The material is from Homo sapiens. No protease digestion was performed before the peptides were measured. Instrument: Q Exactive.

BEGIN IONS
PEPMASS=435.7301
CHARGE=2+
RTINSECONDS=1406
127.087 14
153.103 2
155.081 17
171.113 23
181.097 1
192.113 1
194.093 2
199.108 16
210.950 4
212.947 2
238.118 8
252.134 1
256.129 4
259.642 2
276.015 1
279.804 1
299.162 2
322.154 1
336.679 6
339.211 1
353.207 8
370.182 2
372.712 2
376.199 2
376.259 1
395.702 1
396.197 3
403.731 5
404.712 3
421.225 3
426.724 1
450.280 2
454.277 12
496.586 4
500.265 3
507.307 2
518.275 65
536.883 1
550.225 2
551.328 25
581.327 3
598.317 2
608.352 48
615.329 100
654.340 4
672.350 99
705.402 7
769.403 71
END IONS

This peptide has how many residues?
8 residues long.

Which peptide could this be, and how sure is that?
TPGPPVRM(ox)
Estimated confidence: very strong

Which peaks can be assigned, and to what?
127.09 [internal-PG-CO], 155.08 [internal-PG], 171.11 [a2], 181.10 [b2-H2O], 199.11 [b2], 238.12 [b3-H2O], 252.13 [internal-PGP], 256.13 [b3], 259.64 [y4(2+)], 322.15 [y2], 336.68 [y6(2+)], 353.21 [b7(2+)], 403.73 [precursor-CH4SO(2+)], 421.23 [y3], 426.72 [precursor-H2O(2+)], 450.28 [internal-PPVR], 454.28 [y4-CH4SO], 500.27 [y4-H2O], 518.28 [y4], 551.33 [y5-CH4SO], 608.35 [y6-CH4SO], 615.33 [y5], 672.35 [y6], 705.40 [b7], 769.40 [y7]